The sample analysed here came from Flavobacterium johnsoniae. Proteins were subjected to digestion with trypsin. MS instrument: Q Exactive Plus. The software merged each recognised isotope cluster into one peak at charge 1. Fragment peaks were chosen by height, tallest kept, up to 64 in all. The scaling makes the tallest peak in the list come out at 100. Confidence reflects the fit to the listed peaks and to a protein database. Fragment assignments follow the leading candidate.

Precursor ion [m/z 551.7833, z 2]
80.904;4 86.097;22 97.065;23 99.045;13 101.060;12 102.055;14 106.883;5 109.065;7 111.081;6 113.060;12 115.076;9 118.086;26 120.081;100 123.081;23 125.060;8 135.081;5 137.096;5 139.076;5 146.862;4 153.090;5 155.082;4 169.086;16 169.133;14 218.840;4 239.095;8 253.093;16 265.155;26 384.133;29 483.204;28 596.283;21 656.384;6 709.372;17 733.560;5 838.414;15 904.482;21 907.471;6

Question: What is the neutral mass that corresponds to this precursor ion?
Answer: From (m/z − 1.00728) × 2 we get 1101.552 Da.

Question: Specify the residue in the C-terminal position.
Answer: Valine, i.e. V.

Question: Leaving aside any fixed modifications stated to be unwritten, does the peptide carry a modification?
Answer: No modifications to list.

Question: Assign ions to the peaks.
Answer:
86.097: imm(L/I)
102.055: imm(E)
118.086: y1
120.081: imm(F)
253.093: b2
265.155: y2
384.133: b3
483.204: b4
596.283: b5
709.372: b6
838.414: b7

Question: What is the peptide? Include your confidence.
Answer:
  DHMVLLEFV	0.99

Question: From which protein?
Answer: Green fluorescent protein (GFP, P42212, Aequorea victoria), residues 216 to 224.

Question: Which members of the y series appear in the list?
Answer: y1 and y2.

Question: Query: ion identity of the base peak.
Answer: The ion observed at m/z 120.081 is imm(F). It represents the immonium ion of phenylalanine.